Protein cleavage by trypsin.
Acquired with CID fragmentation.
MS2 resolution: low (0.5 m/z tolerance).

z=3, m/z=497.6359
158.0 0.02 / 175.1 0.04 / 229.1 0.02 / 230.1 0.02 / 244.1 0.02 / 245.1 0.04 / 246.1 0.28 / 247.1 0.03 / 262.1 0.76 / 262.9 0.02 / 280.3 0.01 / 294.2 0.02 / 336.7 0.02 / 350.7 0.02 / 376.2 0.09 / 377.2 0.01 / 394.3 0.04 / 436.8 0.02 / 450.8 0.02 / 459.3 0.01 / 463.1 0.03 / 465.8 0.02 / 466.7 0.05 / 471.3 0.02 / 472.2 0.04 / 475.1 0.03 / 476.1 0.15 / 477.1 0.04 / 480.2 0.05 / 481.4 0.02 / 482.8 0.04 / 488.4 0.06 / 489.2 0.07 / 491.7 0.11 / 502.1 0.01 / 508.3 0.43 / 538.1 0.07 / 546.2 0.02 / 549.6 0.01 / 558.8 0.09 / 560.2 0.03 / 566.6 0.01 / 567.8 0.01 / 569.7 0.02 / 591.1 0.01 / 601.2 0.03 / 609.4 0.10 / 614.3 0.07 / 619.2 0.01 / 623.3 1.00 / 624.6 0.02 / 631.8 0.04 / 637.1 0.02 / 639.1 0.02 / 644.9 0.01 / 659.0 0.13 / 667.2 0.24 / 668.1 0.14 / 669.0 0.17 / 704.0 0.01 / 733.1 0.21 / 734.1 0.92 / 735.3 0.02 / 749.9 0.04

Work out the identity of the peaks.
158.0 = y1-NH3 | 175.1 = y1 | 246.1 = y2 | 394.3 = b3 2+ | 450.8 = b4 2+ | 476.1 = y4 | 477.1 = y4 M+1 | 491.7 = p-H2O 3+ | 508.3 = b5 2+ | 558.8 = b6 2+ | 623.3 = b7 2+ | 659.0 = b8 2+

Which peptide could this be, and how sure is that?
[TMT6plex]-K[TMT6plex]LSLDTEAR
Estimated confidence: high

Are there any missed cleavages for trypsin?
It contains 1, located after K1.

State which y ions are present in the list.
y1, y2 and y4.

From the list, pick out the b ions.
b3, b4, b5, b6, b7 and b8.

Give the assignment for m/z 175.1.
m/z 175.1 is y1: the last residue (R), charge 1+.